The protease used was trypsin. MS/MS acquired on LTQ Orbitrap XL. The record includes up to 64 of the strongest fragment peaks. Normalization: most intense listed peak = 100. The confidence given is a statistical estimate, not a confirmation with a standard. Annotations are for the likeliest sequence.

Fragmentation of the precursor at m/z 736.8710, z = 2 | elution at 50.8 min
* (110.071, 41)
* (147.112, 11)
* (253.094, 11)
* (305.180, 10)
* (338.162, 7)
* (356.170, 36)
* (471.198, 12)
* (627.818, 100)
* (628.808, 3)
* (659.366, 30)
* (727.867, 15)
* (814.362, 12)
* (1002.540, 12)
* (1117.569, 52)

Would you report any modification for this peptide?
No modification to report.

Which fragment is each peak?
147.112: y_1, 305.180: y_3, 659.366: y_6, 1002.540: y_9, 1117.569: y_10, 627.818: y_11 2+, 356.170: b_3, 471.198: b_4, 814.362: b_7, 338.162: b_3-H2O, 727.867: precursor-H2O 2+, 253.094: int HD, 110.071: imm. H

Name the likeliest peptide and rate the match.
AFHDETLPKESAK, confident

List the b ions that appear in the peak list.
b3, b4 and b7.

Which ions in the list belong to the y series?
y1, y3, y6, y9, y10 and y11.